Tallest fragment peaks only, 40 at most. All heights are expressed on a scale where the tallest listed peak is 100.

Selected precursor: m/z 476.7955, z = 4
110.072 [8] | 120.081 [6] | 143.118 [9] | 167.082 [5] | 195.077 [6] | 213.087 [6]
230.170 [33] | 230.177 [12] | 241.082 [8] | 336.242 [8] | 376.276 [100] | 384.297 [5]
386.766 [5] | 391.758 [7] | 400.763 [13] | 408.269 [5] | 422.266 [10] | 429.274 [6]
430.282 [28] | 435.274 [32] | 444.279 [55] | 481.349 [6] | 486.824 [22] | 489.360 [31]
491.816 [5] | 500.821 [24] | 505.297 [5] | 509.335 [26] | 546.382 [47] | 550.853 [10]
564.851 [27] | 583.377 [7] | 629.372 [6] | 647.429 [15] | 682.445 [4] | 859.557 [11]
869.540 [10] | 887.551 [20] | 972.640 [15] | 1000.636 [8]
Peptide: [TMT6plex]-RLTVTSLQETGLK[TMT6plex]
How sure: secure
Lower-ranked matches: -
Chemical formula: C78[13C]8H152N20[15N]2O25
Bond coverage: 8 of 12
Protein: Filamin-C (FLNC, Q14315)
Residues: 2410-2422
Organism: Homo sapiens
Precursor neutral mass: 1903.153 Da
Explained peaks:
230.17,whole tag
376.28,y1
391.76,b5-H2O^2+
400.76,b5^2+
435.27,b6-H2O^2+
444.28,b6^2+
481.35,b2-H2O
489.36,y2
491.82,b7-H2O^2+
500.82,b7^2+
546.38,y3
564.85,b8^2+
583.38,b3-NH3
629.37,b9^2+
647.43,y4
682.45,b4-NH3
859.56,a6
869.54,b6-H2O
887.55,b6
972.64,a7
1000.64,b7

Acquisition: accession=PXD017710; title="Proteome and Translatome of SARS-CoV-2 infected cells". The sample under study is from Homo sapiens. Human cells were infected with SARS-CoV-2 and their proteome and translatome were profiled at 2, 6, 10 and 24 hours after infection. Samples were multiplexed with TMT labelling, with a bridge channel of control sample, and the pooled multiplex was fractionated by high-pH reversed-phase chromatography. Methanol/chloroform precipitation, urea lysis, LysC/trypsin digestion, C18 SepPak desalting, TMT labelling, pooling, high-pH reversed-phase fractionation (8 fractions); Q Exactive HF. Recorded for this sample: run type: fraction series; material: cells; fraction: 7. Proteolysis: trypsin. The mass spectrometer used was Q Exactive HF, with HCD as the fragmentation method.